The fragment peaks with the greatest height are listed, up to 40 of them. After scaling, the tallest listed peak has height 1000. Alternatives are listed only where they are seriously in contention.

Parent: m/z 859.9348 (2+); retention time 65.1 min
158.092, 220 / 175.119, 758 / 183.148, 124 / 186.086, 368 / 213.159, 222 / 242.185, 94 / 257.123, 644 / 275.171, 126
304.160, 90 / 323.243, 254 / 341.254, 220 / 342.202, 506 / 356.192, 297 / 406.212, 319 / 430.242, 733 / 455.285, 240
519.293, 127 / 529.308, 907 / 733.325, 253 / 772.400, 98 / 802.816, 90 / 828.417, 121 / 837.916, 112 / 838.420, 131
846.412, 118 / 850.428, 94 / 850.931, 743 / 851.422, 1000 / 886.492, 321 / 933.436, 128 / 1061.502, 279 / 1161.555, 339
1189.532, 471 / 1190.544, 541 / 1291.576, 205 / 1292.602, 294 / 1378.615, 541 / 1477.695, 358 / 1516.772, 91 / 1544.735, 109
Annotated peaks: 158.09 y1-NH3; 175.12 y1; 213.16 internal LV; 242.19 b2; 323.24 b3-H2O; 341.25 b3; 430.24 y4; 733.33 y7; 828.42 y8-H2O; 846.41 y8; 850.93 prec-H2O(2+); 851.42 prec-NH3(2+); 933.44 y9; 1061.50 y10; 1190.54 y11; 1291.58 y12; 1378.62 y13; 1477.70 y14; 1516.77 a15; 1544.74 b15
Possible peptides:
  KLVSTEQSLGMDTGPR (confidence 0.90)
Mods: none; Molecular formula: C71H123N21O26S; Explained intensity: 55%; Protein match: Cytoplasmic protein (SPO3566, Q5LMJ7); Protein's organism: Ruegeria pomeroyi; Neutral mass: 1717.855 Da

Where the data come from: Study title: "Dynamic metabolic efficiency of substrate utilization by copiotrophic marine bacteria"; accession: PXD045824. The study's record names Alteromonas macleodii and Ruegeria pomeroyi DSS-3. Sample conditions: strain: DSS-3; material: cells; medium: acetate. The sample was digested using trypsin. Instrument: Orbitrap Fusion.